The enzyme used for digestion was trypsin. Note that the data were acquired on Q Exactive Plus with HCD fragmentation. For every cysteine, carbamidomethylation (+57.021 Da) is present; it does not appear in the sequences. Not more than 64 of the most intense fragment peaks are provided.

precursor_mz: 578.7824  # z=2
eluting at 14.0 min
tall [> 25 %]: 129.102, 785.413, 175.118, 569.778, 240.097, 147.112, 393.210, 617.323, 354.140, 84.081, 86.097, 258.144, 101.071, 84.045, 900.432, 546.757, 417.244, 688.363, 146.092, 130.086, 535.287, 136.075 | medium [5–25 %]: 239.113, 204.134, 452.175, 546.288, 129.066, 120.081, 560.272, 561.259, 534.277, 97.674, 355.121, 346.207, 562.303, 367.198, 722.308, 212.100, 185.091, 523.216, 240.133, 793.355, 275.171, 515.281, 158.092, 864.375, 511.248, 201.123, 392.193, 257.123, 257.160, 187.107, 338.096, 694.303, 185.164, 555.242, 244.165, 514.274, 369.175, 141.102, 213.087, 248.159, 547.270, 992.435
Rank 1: QQDPAAEAAQK (confidence 99%)
Monoisotopic mass: 1155.5520 Da
Error: -1.5 ppm
Backbone bonds with an ion: 9 of 10
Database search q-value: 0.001
Observed mass: 1155.550 Da
Identified fragments: 84.05 -> immonium E-H2O | 84.08 -> immonium K-NH3 | 101.07 -> a1 | 129.10 -> y1-H2O | 130.09 -> y1-NH3 | 147.11 -> y1 | 185.09 -> internal-DP-CO | 213.09 -> internal-DP | 239.11 -> b2-H2O | 240.10 -> b2-NH3 | 240.13 -> internal-PAA | 257.12 -> b2 | 257.16 -> y2-H2O | 258.14 -> y2-NH3 | 275.17 -> y2 | 346.21 -> y3 | 354.14 -> b3-H2O | 355.12 -> b3-NH3 | 369.18 -> internal-PAAE | 393.21 -> y8^2+ | 417.24 -> y4 | 452.18 -> b4-NH3 | 511.25 -> internal-PAAEAA | 523.22 -> b5-NH3 | 546.29 -> y5 | 569.78 -> precursor-H2O^2+ | 617.32 -> y6 | 688.36 -> y7 | 722.31 -> b7-H2O | 785.41 -> y8 | 864.38 -> b9-H2O | 900.43 -> y9 | 992.44 -> b10-H2O